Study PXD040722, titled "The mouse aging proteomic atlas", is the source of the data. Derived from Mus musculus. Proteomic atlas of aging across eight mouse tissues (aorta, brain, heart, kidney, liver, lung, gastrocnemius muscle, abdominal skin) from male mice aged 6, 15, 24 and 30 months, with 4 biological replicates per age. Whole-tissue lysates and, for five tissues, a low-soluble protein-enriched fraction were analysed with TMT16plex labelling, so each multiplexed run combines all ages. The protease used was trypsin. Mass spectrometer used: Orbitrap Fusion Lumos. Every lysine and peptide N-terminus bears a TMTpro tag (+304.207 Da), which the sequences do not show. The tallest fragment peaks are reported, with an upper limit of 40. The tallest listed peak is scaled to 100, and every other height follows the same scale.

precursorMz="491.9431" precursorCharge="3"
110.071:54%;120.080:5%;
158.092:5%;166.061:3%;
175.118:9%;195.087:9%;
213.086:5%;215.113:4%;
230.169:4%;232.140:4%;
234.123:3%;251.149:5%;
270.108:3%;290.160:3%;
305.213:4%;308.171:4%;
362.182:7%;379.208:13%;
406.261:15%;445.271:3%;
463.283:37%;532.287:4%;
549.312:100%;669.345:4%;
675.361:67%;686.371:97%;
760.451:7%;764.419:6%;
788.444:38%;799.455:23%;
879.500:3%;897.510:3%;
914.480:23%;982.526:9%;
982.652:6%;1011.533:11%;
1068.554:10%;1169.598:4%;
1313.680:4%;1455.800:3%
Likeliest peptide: TGPN(deam)LHGLFGR (0.99)
Mods: deamidation on N4
Formula: C60[13C]7H105N17[15N]2O18
Theoretical neutral mass: 1472.8061 Da
Precursor error: +1.0 ppm
Matched intensity: 93%
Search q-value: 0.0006
Measured neutral mass: 1472.807 Da
Stretches of unproven order: none
Labelled peaks: 175.118 [y1]; 232.140 [y2]; 379.208 [y3]; 549.312 [y5]; 686.371 [y6]; 799.455 [y7]; 914.480 [y8]; 1011.533 [y9]; 1068.554 [y10]; 406.261 [b1]; 463.283 [b2]; 675.361 [b4]; 788.444 [b5]; 982.526 [b7]; 158.092 [y1-NH3]; 215.113 [y2-NH3]; 362.182 [y3-NH3]; 532.287 [y5-NH3]; 669.345 [y6-NH3]; 445.271 [b2-H2O]; 760.451 [a5]; 195.087 [int. HG]; 213.086 [int. PN(deam)]; 251.149 [int. LH]; 270.108 [int. GPN(deam)]; 308.171 [int. LHG]; 110.071 [Imm-H]; 120.080 [Imm-F]; 305.213 [whole tag]